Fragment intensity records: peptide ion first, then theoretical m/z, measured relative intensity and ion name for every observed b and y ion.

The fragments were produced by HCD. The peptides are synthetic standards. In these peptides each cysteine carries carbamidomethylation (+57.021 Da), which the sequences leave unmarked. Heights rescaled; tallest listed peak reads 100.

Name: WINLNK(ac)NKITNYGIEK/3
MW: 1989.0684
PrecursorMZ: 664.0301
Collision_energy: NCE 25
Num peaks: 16
147.113 1 y1
276.155 3 y2
300.171 11 b2
414.214 3 b3
446.261 1 y4
527.298 9 b4
609.324 3 y5
675.375 1 y11++
723.367 4 y6
732.396 11 y12++
788.938 10 y13++
824.415 19 y7
845.960 100 y14++
902.502 22 y15++
937.499 7 y8
1053.584 1 b8

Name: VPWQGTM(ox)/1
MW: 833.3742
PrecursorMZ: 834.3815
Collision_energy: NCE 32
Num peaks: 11
166.053 26 y1
197.128 58 b2
267.101 18 y2
324.122 26 y3
383.208 61 b3
452.181 46 y4
511.266 79 b4
568.288 33 b5
638.260 22 y5
669.336 22 b6
735.313 100 y6

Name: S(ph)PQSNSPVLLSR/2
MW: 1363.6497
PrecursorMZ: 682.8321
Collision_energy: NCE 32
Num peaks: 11
175.119 7 y1
262.151 12 y2
375.235 10 y3
393.117 6 b3
488.319 6 y4
599.333 10 y11++
684.440 26 y6
771.472 17 y7
885.515 21 y8
972.547 100 y9
1100.606 9 y10

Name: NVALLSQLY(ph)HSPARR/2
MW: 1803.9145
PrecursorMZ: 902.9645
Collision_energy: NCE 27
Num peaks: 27
175.119 66 y1
214.119 42 b2
285.156 77 b3
398.240 68 b4
499.310 66 y4
511.324 31 b5
586.342 56 y5
598.356 14 b6
647.806 68 y10++
704.348 51 y11++
723.401 61 y6
726.414 19 b7
760.890 82 y12++
796.409 99 y13++
839.499 27 b8
845.943 31 y14++
966.431 93 y7
1079.515 57 y8
1082.528 27 b9
1207.573 37 y9
1219.587 34 b10
1294.605 100 y10
1306.619 34 b11
1407.689 39 y11
1474.709 11 b13
1520.773 10 y12
1630.810 19 b14

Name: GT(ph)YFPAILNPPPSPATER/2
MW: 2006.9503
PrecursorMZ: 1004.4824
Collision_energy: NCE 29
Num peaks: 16
175.119 2 y1
402.106 1 b3
476.246 3 y4
549.174 2 b4
573.299 4 y5
730.399 11 y14++
757.384 4 y7
803.933 3 y15++
830.348 2 b7
854.437 16 y8
951.489 100 y9
1065.532 24 y10
1178.616 20 y11
1291.700 6 y12
1362.738 1 y13
1459.790 8 y14

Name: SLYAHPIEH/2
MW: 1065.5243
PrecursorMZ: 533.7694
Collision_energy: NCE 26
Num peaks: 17
156.077 92 y1
201.123 36 b2
285.119 15 y2
316.661 14 y5++
352.180 9 y6++
364.187 40 b3
398.203 8 y3
433.711 100 y7++
435.224 17 b4
490.253 15 y8++
495.256 91 y4
572.283 39 b5
632.315 50 y5
703.352 53 y6
782.420 12 b7
866.416 82 y7
911.462 60 b8

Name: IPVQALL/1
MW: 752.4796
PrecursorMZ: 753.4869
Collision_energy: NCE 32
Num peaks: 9
132.102 2 y1
211.144 25 b2
245.186 7 y2
310.213 12 b3
438.271 42 b4
444.282 10 y4
509.308 100 b5
622.392 24 b6
640.403 18 y6

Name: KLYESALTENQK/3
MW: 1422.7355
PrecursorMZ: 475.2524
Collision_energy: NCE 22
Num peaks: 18
147.113 2 y1
310.156 22 y5++
311.166 2 b5++
346.684 2 b6++
366.698 19 y6++
389.214 10 y3
403.226 2 b7++
445.733 1 y8++
453.750 8 b8++
518.257 28 y4
534.292 5 b4
619.305 100 y5
621.324 16 b5
639.322 4 b11++
692.361 84 b6
732.389 22 y6
803.426 2 y7
805.445 16 b7

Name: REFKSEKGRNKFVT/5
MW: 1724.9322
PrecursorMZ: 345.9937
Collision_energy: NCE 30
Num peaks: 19
120.066 65 y1
281.161 4 b4++
286.151 100 b2
324.677 12 b5++
389.198 5 b6++
411.235 8 y7++
411.555 5 b10+++
431.914 7 y11+++
433.219 45 b3
453.246 5 b7++
454.253 26 b11+++
503.276 14 b12+++
559.807 1 b9++
561.314 25 b4
583.320 2 y10++
616.828 3 b10++
648.346 2 b5
680.876 8 b11++
777.389 3 b6

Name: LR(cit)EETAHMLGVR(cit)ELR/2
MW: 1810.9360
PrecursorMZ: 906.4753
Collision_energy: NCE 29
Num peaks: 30
175.119 16 y1
271.176 20 b2
288.203 26 y2
400.219 8 b3
417.246 24 y3
556.306 17 y9++
574.331 18 y4
591.824 5 y10++
642.348 15 y11++
698.356 5 b12++
701.346 6 b6
706.869 19 y12++
730.421 53 y6
762.877 25 b13++
771.391 100 y13++
838.405 17 b7
843.505 43 y7
849.933 10 y14++
969.446 17 b8
974.545 55 y8
1082.530 21 b9
1111.604 71 y9
1182.641 31 y10
1238.620 13 b11
1283.689 20 y11
1395.705 5 b12
1412.731 15 y12
1524.748 13 b13
1541.774 24 y13
1637.832 4 b14

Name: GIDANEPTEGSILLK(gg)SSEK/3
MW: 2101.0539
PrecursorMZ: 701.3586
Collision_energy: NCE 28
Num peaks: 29
147.113 5 y1
171.113 22 b2
276.155 2 y2
286.140 27 b3
357.177 5 b4
363.187 4 y3
403.224 3 y6++
450.219 19 y4
459.766 5 y7++
588.335 2 y10++
600.262 6 b6
652.856 2 y11++
692.357 32 y5
703.380 3 y12++
751.907 100 y13++
805.441 30 y6
816.428 10 y14++
873.449 12 y15++
908.968 10 y16++
918.525 32 y7
966.481 25 y17++
1031.609 7 y8
1071.459 2 b11
1118.642 5 y9
1175.663 19 y10
1184.543 3 b12
1304.706 7 y11
1405.753 5 y12
1502.806 17 y13